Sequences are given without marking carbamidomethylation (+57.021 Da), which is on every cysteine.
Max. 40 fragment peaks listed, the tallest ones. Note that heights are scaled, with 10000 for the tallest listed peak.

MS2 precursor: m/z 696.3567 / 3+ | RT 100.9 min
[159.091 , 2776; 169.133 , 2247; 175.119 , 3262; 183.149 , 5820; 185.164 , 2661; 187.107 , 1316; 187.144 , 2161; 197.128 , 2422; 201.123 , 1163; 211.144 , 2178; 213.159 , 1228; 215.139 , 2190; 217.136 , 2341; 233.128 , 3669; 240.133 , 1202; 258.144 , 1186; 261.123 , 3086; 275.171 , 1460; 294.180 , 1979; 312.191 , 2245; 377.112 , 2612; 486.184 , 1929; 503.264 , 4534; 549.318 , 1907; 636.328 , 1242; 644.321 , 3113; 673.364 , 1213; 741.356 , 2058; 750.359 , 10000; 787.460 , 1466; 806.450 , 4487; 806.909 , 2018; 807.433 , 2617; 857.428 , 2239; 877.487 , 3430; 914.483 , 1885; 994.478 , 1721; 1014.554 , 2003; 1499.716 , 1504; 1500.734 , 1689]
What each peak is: 175.12 (y1); 183.15 (int(PI-CO)); 187.14 (int(IT-CO)); 197.13 (int(IT-H2O)); 201.12 (int(TV)); 211.14 (int(PI)); 215.14 (int(IT)); 233.13 (a2); 240.13 (int(GTV-H2O)); 258.14 (int(GTV)); 261.12 (b2); 294.18 (int(PIT-H2O)); 312.19 (int(PIT)); 486.18 (int(PDGTD)); 549.32 (y4); 644.32 (y12++); 741.36 (y14-H2O++); 750.36 (y14++); 806.45 (y7); 806.91 (y15++); 857.43 (b8); 877.49 (y8); 1014.55 (y9); 1499.72 (y14)
Possible peptides:
1. YPITLPDGTDHAGTVFLNR, probability 99%
Mods: none; Elemental formula: C94H143N25O29; Monoisotopic mass: 2086.0484 Da; Explained intensity: 67%; Bond coverage: 10 of 18; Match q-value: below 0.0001; From protein: Streptogramin acetyltransferase, putative (SPO3057, Q5LNZ5); Species: Ruegeria pomeroyi

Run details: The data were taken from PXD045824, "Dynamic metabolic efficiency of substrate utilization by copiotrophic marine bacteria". Species listed for the study: Alteromonas macleodii and Ruegeria pomeroyi DSS-3. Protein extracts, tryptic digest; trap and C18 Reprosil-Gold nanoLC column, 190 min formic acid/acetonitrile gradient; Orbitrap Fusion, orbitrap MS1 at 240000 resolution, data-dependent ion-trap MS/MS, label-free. Sample details: strain: DSS-3; material: cells; medium: acetate. Enzyme: trypsin. MS used: Orbitrap Fusion.